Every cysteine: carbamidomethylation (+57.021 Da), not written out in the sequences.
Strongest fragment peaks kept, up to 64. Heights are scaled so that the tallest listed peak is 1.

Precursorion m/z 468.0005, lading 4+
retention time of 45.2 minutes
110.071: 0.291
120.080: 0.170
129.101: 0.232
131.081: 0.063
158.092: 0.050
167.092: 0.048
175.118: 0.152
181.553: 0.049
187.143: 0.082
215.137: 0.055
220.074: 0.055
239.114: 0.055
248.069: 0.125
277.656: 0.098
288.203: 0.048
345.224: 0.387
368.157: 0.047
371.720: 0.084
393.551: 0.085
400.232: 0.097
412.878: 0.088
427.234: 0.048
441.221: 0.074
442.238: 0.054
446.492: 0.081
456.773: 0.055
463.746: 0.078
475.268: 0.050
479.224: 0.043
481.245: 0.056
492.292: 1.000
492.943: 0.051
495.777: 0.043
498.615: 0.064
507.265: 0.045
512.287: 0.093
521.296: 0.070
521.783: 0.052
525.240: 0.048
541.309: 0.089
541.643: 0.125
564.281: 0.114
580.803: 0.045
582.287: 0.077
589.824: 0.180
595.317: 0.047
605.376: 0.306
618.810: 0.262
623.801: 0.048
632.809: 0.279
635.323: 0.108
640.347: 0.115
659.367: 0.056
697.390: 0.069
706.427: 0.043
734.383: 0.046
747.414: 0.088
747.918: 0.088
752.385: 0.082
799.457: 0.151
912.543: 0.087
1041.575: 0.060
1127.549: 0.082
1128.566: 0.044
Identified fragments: y1 +R = 175.118 | y2 +L = 288.203 | y3 +G = 345.224 | y4 +F = 492.292 | y5 +I = 605.376 | y6++ +H = 371.720 | y7 +G = 799.457 | y7++ = 400.232 | y8 +I = 912.543 | y8++ = 456.773 | y9 +E = 1041.575 | y9++ = 521.296 | y10++ +H = 589.824 | y10+++ = 393.551 | y11++ +T = 640.347 | y11+++ = 427.234 | y13++ +TL = 747.414 | y13+++ = 498.615 | y14+++ +K = 541.309 | b2 +SC = 248.069 | b8++ = 479.224 | b10 +IG = 1127.549 | b10++ = 564.281 | b11++ +H = 632.809 | y1-NH3 = 158.092 | y4-NH3 = 475.268 | y9-H2O++ = 512.287 | b11-H2O++ = 623.801 | a2 = 220.074 | precursor-NH3++++ = 463.746 | TL-CO internal = 187.143 | TL internal = 215.137 | TH internal = 239.114 | THE internal = 368.157 | H immonium = 110.071 | F immonium = 120.080 | y14+++ 13C = 541.643 | y13++ 13C = 747.918
Leading candidate: SCKTLTHEIGHIFGLR
P(correct): 0.99
Competing matches: none close
Modifications: only the fixed ones
Mass error: +0.1 ppm
Explained intensity: 72%
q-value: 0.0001
Precursor neutral mass: 1867.973 Da

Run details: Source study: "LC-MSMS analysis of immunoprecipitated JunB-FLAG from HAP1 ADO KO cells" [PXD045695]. The specimen is from Homo sapiens. The sample: strain: HAP1; material: cells; genotype: ADO knockout, transfected with JUNB-FLAG plasmid; health: chronic myelogenous leukemia derived cell line; treatment: non-targeting control siRNA; dose: 25 nM siRNA; medium: IMDM; extract: JUNB-FLAG immunoprecipitation (Flag-Trap), Arg-C digest. Mass spectrometer: Orbitrap Eclipse. Fragmentation method: HCD.